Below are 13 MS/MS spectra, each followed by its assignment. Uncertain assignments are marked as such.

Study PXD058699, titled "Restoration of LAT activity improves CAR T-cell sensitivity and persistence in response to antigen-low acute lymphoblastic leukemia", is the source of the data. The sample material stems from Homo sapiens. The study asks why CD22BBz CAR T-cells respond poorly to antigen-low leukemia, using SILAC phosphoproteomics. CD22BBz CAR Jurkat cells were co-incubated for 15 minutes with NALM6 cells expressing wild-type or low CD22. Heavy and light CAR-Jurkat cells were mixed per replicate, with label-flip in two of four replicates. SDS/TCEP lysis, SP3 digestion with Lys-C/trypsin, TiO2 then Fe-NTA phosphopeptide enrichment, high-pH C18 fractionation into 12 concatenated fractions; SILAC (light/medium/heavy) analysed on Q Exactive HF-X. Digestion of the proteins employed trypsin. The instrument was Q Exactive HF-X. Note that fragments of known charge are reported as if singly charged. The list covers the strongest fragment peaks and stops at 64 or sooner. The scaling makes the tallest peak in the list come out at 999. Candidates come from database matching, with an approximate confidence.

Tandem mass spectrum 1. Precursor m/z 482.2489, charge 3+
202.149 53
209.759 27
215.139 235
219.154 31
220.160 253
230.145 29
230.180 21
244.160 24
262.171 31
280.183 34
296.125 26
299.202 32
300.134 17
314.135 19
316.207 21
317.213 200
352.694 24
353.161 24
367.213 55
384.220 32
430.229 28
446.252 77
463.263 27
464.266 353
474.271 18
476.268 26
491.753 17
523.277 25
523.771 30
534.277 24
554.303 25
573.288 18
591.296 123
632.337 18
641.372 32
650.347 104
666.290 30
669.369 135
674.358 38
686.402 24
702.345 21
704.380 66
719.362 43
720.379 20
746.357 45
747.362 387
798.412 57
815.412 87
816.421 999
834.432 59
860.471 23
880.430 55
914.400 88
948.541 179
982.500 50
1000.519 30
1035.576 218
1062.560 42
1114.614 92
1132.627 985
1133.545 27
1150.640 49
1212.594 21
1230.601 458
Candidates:
* TLPSK[+4.0251]PS[+79.9663]WPSEK[+4.0251]: high
Bond coverage: 7 of 11 | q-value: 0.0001 | Precursor neutral mass: 1443.725 Da | Order taken from the database: T1-L2, S4-K5, P6-S7, E11-K12
Interpreted peaks:
internal SK[+4.0251]-H2O	202.15
b2	215.14
internal SK[+4.0251]	220.16
internal K[+4.0251]P	230.18
y2-H2O	262.17
y2	280.18
internal PSE-H2O	296.13
internal PSK[+4.0251]-H2O	299.20
internal PSE	314.14
internal PSK[+4.0251]	317.21
y3	367.21
y4-H2O	446.25
y4	464.27
y5-H2O	632.34
y5	650.35
y6-H3PO4	719.36
y7-H3PO4	816.42
y7	914.40
y8-H3PO4	948.54
y9-H3PO4	1035.58
y10-H3PO4	1132.63
y9	1133.55
y10-H2O	1212.59
y10	1230.60

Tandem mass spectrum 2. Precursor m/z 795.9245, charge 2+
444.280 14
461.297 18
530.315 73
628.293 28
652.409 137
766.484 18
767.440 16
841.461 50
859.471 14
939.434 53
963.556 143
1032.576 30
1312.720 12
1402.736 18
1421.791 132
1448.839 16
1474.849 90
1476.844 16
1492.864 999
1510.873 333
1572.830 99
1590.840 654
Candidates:
* VAQR[+6.0201]S[+79.9663]PVDSGTILR[+6.0201]: fairly high
Bond coverage: 4 of 13 | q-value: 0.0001 | Precursor neutral mass: 1589.834 Da | Order taken from the database: V1-R4, P6-V7, S9-R14
Interpreted peaks:
b4	461.30
b5-H3PO4	530.32
b5	628.29
y6	652.41
y7	767.44
b8-H3PO4	841.46
b8	939.43
y9	963.56
y10-H3PO4	1032.58
b13-H3PO4	1312.72
y12-H2O	1402.74
precursor	1590.84

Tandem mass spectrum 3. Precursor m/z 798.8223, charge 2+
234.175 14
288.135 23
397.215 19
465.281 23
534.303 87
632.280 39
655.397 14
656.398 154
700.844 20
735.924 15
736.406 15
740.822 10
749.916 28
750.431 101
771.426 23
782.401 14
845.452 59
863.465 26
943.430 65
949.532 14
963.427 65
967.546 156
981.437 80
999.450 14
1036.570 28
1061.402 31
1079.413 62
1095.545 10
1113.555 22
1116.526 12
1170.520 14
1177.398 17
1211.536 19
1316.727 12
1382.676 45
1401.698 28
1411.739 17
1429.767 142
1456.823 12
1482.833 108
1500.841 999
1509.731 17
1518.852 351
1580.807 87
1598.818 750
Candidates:
* WTK[+4.0251]PS[+79.9663]SFS[+79.9663]DSER[+6.0201]: very low
* WTK[+4.0251]PSS[+79.9663]FS[+79.9663]DSER[+6.0201]: very low
* WTK[+4.0251]PS[+79.9663]S[+79.9663]FSDSER[+6.0201]: very low
Precursor neutral mass: 1595.630 Da
Interpreted peaks, taking the likeliest candidate:
b2	288.14
y3	397.22
y9-H3PO4	1079.41
y9	1177.40
y10-H3PO4	1211.54

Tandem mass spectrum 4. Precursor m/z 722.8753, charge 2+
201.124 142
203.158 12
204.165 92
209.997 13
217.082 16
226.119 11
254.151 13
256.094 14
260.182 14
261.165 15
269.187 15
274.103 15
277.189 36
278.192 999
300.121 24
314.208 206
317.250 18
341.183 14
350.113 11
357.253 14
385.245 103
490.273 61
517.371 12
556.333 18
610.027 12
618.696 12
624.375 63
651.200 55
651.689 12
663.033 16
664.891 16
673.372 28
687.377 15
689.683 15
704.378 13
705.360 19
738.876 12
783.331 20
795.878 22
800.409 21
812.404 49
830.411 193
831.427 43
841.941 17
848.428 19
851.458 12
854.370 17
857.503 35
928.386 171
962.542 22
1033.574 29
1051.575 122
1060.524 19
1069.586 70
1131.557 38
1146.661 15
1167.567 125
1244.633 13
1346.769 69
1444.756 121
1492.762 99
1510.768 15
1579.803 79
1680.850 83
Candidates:
* SILAK[+4.0251]PSSS[+79.9663]PDPR[+6.0201]: medium
* SILAK[+4.0251]PSS[+79.9663]SPDPR[+6.0201]: very low
* SILAK[+4.0251]PS[+79.9663]SSPDPR[+6.0201]: very low
Precursor neutral mass: 1443.736 Da
Interpreted peaks, taking the likeliest candidate:
b2	201.12
internal AK[+4.0251]	204.17
y2-H2O	260.18
y2-NH3	261.17
y2	278.19
b3	314.21
internal LAK[+4.0251]	317.25
a4	357.25
b4	385.25
y4	490.27
b5	517.37
internal PSSS[+79.9663]PD	651.20
y8-H3PO4	830.41
b9-H3PO4	857.50
y8	928.39
y9-H3PO4	962.54
y10-H3PO4	1033.57
y9	1060.52
b11-H3PO4	1069.59
y10	1131.56
y11-H3PO4	1146.66
b11	1167.57
y11	1244.63
precursor	1444.76

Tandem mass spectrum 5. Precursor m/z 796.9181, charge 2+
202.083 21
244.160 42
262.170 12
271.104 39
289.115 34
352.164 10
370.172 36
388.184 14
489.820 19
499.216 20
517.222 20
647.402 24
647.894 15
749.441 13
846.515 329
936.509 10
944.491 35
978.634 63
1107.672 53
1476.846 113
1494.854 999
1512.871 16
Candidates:
* SNSVEK[+4.0251]PVSSILS[+79.9663]R[+6.0201]: very low
* SNSVEK[+4.0251]PVSS[+79.9663]ILSR[+6.0201]: very low
* SNSVEK[+4.0251]PVS[+79.9663]SILSR[+6.0201]: very low
Precursor neutral mass: 1591.822 Da
Interpreted peaks, taking the likeliest candidate:
b2	202.08
b3-H2O	271.10
b3	289.12
b4-H2O	370.17
b4	388.18
y9-H3PO4 2+	489.82
b5-H2O	499.22
b5	517.22
y8-H3PO4	846.52
y8	944.49
y9-H3PO4	978.63
y10-H3PO4	1107.67

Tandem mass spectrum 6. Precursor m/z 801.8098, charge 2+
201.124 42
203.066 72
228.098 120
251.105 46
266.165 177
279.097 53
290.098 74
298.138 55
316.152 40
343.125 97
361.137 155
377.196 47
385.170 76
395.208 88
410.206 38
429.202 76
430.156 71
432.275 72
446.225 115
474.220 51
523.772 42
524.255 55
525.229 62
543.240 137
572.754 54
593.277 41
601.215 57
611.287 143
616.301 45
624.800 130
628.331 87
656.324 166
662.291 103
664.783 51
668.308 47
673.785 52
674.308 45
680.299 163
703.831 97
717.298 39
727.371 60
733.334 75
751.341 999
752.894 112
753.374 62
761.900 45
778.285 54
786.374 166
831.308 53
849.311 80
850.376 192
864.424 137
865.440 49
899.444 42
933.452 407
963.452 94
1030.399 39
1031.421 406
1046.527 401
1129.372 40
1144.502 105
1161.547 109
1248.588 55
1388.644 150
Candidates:
* ASSDLS[+79.9663]IAS[+79.9663]SEEDK[+4.0251]: medium
* ASSDLS[+79.9663]IASS[+79.9663]EEDK[+4.0251]: very low
Precursor neutral mass: 1601.605 Da
Interpreted peaks, taking the likeliest candidate:
internal SD	203.07
b3-H2O	228.10
y2	266.17
internal SSD	290.10
internal SDL-H2O	298.14
internal SDL	316.15
b4-H2O	343.13
b4	361.14
y3-H2O	377.20
y3	395.21
a5	446.23
b5	474.22
y4	524.26
b6-H3PO4	543.24
y10-H3PO4 2+	572.75
y5-H2O	593.28
y5	611.29
b7-H3PO4	656.32
y12-H3PO4 2+	673.79
y6-H3PO4	680.30
y13-H3PO4 2+	717.30
b8-H3PO4	727.37
y7-H3PO4	751.34
y6	778.29
y7-H2O	831.31
y7	849.31
y8-H3PO4	864.42
y9-H3PO4	1031.42
y10-H3PO4	1144.50

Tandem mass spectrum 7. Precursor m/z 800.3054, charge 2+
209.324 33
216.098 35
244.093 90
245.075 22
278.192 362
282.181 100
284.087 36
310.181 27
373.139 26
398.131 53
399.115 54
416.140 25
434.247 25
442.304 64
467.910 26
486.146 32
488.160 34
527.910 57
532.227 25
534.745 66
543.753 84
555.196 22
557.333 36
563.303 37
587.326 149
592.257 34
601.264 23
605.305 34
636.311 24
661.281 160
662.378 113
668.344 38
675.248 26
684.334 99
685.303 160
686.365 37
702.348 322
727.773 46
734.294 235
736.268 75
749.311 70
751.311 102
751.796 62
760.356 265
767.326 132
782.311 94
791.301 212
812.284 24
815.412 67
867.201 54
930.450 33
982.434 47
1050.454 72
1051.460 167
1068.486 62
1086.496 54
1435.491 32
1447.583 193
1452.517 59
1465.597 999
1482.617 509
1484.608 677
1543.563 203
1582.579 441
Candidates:
* QGDDSS[+79.9663]DEEDK[+4.0251]ER[+6.0201]: medium
* QGDDS[+79.9663]SDEEDK[+4.0251]ER[+6.0201]: very low
Precursor neutral mass: 1598.596 Da
Interpreted peaks, taking the likeliest candidate:
b3-NH3	284.09
y2	310.18
b4-H2O	398.13
b4-NH3	399.12
b4	416.14
y3	442.30
b5-NH3	486.15
y9-H3PO4 2+	543.75
y4	557.33
y10-H3PO4 2+	601.26
y5	686.37
y12-NH3 2+	727.77
y12 2+	736.27
precursor-H3PO4 2+	751.31
precursor-H2O 2+	791.30
y6	815.41
y7	930.45
y9-H3PO4	1086.50

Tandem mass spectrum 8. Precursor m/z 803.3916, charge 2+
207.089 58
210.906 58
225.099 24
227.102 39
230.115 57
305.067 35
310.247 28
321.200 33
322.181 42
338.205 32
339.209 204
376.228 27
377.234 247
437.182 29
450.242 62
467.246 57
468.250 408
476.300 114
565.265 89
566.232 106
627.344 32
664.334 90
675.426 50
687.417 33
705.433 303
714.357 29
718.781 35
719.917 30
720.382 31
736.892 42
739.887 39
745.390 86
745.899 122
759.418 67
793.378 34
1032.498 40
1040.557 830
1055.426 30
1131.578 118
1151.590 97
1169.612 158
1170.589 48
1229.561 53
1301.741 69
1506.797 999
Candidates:
* S[+79.9663]HK[+4.0251]EPPSPADVPEK[+4.0251]: fairly high
Bond coverage: 6 of 13 | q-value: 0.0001 | Precursor neutral mass: 1604.769 Da | Order taken from the database: S1-H2, P5-S7, P8-D10, P12-K14
Interpreted peaks:
b2-H3PO4	207.09
internal EP	227.10
b2	305.07
b3-H3PO4	339.21
y3	377.23
b3	437.18
b4-H3PO4	468.25
y4	476.30
internal PPSPAD	565.27
b4	566.23
y7	759.42
b10-H3PO4	1032.50
y10	1040.56
b11-H3PO4	1131.58
y11-H2O	1151.59
y11	1169.61
b11	1229.56
y12	1301.74

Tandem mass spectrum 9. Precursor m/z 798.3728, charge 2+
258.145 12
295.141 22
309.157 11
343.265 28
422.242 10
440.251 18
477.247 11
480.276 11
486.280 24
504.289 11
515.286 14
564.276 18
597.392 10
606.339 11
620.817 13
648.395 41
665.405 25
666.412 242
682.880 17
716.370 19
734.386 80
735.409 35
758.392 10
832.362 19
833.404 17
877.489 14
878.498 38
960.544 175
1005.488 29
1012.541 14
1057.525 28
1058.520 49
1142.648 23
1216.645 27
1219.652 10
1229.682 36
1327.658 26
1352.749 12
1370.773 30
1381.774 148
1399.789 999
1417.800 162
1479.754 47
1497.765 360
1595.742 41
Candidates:
* GLSLS[+79.9663]PQS[+79.9663]PPER[+6.0201]R[+6.0201]: high
Bond coverage: 5 of 12 | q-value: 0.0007 | Precursor neutral mass: 1594.731 Da | Order taken from the database: G1-S3, L4-S5, P6-Q7, P9-E11
Interpreted peaks:
b3	258.15
y2	343.27
b5-H3PO4	440.25
internal PPER[+6.0201]	486.28
y9-H3PO4 2+	564.28
y10-H3PO4 2+	620.82
y5-H2O	648.40
y5	666.41
b8-H3PO4	832.36
y6	833.40
y8-H3PO4	960.54
y8	1058.52
y11-H3PO4	1327.66
precursor	1595.74

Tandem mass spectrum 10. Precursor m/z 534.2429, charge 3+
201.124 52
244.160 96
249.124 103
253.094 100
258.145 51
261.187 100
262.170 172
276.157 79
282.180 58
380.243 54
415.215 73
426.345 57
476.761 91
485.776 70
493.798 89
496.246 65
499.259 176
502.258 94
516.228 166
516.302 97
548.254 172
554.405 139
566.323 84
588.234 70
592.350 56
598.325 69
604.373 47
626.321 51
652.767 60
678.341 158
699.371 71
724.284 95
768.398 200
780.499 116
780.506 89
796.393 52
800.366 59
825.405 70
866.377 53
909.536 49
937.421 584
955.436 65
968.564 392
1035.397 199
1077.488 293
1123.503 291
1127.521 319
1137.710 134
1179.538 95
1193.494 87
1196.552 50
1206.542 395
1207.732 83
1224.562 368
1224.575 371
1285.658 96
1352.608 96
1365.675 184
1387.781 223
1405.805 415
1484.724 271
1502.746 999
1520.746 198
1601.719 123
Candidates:
* HDR[+6.0201]PPS[+79.9663]SGDWTQK[+4.0251]: medium
* HDR[+6.0201]PPSS[+79.9663]GDWTQK[+4.0251]: very low
Precursor neutral mass: 1599.707 Da
Interpreted peaks, taking the likeliest candidate:
b2	253.09
y2-H2O	261.19
y2-NH3	262.17
y3	380.24
b3	415.22
y9-H3PO4 2+	496.25
y4	566.32
b11-H2O 2+	652.77
b6-H3PO4	678.34
y7	825.41
b9-H3PO4	937.42
b9	1035.40
b10-H3PO4	1123.50
b12-H3PO4	1352.61
y12-H3PO4	1365.68

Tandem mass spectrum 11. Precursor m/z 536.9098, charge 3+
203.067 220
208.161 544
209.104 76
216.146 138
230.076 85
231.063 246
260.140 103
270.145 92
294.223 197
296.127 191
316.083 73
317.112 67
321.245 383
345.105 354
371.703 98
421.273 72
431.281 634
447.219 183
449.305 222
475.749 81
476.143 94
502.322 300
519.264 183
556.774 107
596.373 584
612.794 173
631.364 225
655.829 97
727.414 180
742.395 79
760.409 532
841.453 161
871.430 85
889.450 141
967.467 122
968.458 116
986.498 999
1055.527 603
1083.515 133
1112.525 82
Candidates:
* APTWS[+79.9663]PEEEAHLR[+6.0201]: fairly high
Bond coverage: 8 of 12 | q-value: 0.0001 | Precursor neutral mass: 1607.708 Da | Order taken from the database: A1-T3, W4-S5, L12-R13
Interpreted peaks:
internal AH	209.10
y3 2+	216.15
b3	270.15
y2	294.22
y6-H2O 2+	371.70
y3	431.28
y4	502.32
y5	631.36
y6-H2O	742.40
y6	760.41
y7-H2O	871.43
y7	889.45
y8	986.50
y9-H3PO4	1055.53

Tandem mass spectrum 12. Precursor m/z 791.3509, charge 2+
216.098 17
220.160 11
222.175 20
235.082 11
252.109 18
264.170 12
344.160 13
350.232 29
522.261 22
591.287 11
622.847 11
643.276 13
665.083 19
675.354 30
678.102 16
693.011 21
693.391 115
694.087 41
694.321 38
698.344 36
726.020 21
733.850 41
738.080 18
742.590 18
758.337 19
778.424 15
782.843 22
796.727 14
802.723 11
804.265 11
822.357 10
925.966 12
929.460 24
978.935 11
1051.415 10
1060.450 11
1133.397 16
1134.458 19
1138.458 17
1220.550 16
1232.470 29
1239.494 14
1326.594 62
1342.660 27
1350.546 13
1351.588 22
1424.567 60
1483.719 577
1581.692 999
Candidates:
* K[+4.0251]MEES[+79.9663]DEEAVQAK[+4.0251]: fairly high
Bond coverage: 6 of 12 | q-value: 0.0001 | Precursor neutral mass: 1580.687 Da | Order taken from the database: K1-M2, S5-D6, E7-A9, A12-K13
Interpreted peaks:
y2	222.18
b2	264.17
y3	350.23
b4	522.26
y7	778.42
precursor-NH3 2+	782.84
b6	804.27
y9	1060.45
b9	1133.40
y11-H3PO4	1220.55
b10	1232.47
y12-H3PO4	1351.59
precursor	1581.69

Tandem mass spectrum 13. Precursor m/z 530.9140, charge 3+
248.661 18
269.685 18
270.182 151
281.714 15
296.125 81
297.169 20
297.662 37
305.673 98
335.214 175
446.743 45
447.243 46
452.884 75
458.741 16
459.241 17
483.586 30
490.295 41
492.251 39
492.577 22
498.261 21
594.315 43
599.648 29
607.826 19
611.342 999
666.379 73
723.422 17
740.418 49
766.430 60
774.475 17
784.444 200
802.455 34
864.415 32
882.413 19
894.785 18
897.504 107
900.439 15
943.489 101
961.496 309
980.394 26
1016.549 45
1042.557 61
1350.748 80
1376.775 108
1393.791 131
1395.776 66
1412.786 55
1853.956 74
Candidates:
* R[+6.0201]R[+6.0201]GNDPLTS[+79.9663]S[+79.9663]PGR[+6.0201]: low
* R[+6.0201]R[+6.0201]GNDPLT[+79.9663]SS[+79.9663]PGR[+6.0201]: very low
Precursor neutral mass: 1589.720 Da
Interpreted peaks, taking the likeliest candidate:
b4 2+	248.66
b5-H2O 2+	297.17
b5-NH3 2+	297.66
y3	335.21
precursor-H3PO4 3+	498.26
b5-NH3	594.32
b5	611.34
y8-H3PO4	882.41
y8	980.39